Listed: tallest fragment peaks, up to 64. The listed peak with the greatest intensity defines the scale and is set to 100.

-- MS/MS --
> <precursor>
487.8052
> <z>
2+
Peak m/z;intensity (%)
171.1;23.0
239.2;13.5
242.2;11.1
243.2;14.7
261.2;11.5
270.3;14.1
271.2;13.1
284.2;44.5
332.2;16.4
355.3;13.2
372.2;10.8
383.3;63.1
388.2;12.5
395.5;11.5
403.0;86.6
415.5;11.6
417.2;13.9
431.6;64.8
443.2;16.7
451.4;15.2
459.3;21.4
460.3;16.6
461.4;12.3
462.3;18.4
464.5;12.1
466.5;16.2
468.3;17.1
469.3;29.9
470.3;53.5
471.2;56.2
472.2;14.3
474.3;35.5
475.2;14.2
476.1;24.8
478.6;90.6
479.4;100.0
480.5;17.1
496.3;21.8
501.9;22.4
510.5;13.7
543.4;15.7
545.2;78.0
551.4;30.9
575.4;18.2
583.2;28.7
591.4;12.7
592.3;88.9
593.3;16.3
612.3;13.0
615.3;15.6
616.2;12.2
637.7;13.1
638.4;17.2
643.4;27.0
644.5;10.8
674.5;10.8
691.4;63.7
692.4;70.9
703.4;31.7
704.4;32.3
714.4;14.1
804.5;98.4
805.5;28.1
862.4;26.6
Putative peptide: AVLVIFANK
Confidence: 99%
Alternative assignments: none found
Precursor error: -0.2 ppm
Intensity explained: 39%
Bond coverage: 6 of 8
Neutral mass: 973.596 Da
Order not fixed by the main ion series: A1-V2, N8-K9
Matched peaks:
- 261.2: y2
- 332.2: y3
- 592.3: y5
- 691.4: y6
- 804.5: y7
- 403.0: y7²⁺
- 171.1: b2
- 284.2: b3
- 383.3: b4
- 496.3: b5
- 643.4: b6
- 714.4: b7
- 243.2: y2-H2O
- 478.6: precursor-H2O²⁺
- 593.3: y5 iso1
- 644.5: b6 iso1
- 805.5: y7 iso1

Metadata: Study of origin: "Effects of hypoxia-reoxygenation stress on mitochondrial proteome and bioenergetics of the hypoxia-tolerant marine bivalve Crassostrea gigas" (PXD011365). The sample is from Magallana gigas. Recorded for this sample: material: gill mitochondria; extract: phosphoprotein-enriched mitochondrial proteins. Digestion enzyme: trypsin. Fragments were measured at unit resolution, so match them within 0.5 m/z.